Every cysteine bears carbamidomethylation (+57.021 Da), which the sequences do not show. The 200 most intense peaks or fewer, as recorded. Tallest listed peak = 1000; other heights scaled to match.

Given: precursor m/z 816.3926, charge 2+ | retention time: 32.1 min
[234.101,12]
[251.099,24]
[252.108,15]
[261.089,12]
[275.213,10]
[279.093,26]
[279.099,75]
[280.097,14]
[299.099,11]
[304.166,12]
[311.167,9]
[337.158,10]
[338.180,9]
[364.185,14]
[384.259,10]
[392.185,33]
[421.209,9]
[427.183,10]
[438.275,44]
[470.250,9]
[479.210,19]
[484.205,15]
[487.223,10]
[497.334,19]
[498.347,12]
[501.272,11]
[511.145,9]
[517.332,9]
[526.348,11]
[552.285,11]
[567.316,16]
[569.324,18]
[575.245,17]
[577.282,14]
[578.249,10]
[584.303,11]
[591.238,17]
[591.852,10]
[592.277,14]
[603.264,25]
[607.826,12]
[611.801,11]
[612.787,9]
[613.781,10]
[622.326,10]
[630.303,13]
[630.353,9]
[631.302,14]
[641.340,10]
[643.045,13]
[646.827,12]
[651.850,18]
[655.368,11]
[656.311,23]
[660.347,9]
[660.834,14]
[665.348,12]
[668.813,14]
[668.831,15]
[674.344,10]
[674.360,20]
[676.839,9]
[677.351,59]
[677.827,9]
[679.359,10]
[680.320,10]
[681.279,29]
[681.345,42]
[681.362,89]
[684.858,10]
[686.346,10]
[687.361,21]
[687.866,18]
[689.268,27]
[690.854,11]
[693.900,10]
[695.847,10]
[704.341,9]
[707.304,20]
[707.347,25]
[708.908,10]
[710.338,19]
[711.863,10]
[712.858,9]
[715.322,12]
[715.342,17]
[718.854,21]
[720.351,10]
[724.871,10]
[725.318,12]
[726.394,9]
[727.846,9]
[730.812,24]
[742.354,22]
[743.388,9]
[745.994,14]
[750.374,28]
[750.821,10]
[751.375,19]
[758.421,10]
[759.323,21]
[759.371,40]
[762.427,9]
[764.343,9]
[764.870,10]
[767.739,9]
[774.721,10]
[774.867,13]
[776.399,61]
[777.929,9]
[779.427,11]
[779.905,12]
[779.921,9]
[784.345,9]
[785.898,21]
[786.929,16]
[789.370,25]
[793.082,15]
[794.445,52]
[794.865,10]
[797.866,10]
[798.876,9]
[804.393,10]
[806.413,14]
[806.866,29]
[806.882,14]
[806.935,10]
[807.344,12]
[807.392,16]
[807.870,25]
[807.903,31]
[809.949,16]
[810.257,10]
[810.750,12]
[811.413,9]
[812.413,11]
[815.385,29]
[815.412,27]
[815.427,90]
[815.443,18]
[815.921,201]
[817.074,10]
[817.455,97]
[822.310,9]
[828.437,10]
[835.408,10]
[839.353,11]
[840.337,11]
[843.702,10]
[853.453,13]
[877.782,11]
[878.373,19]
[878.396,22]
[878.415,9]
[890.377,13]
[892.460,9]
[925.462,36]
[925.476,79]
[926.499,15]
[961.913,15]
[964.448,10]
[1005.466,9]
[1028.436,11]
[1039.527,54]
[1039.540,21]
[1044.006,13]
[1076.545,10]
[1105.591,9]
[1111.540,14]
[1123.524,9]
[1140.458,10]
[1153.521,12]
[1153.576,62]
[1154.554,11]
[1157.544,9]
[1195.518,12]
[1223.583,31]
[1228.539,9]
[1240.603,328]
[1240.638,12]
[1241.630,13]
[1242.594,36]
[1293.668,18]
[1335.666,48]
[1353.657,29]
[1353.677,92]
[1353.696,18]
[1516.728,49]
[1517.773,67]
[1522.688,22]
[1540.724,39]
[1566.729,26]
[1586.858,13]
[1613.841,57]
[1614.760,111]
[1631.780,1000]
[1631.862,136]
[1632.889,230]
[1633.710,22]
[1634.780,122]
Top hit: DYISNNMINEYKK, 0.99
Theoretical neutral mass: 1630.7661 Da | Precursor mass error: +2.8 ppm | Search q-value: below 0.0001 | From protein: T9SS C-terminal target domain-containing protein (D1632_13320, A0A3M7L755) | Species: Chryseobacterium nematophagum | Measured neutral mass: 1630.771 Da
Fragment ions: 275.213 (y2) | 438.275 (y3) | 567.316 (y4) | 681.362 (y5) | 794.445 (y6) | 925.476 (y7) | 1039.527 (y8) | 1153.576 (y9) | 577.282 (y9++) | 1240.603 (y10) | 1353.677 (y11) | 677.351 (y11++) | 1516.728 (y12) | 279.099 (b2) | 392.185 (b3) | 479.210 (b4) | 707.304 (b6) | 1223.583 (y10-NH3) | 611.801 (y10-H2O++) | 1335.666 (y11-H2O) | 668.831 (y11-NH3++) | 750.374 (y12-NH3++) | 261.089 (b2-H2O) | 575.245 (b5-H2O) | 251.099 (a2) | 364.185 (a3) | 807.392 (p-H2O++) | 1631.780 (p) | 421.209 (int. EYK)

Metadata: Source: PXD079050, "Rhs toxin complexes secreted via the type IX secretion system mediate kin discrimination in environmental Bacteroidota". The sample was prepared from Chryseobacterium nematophagum. Conditions of this sample: material: culture supernatant (secreted proteins); genotype: wild type; time: overnight culture; extract: TCA precipitation. Proteins were proteolysed with trypsin. Instrument used: timsTOF HT.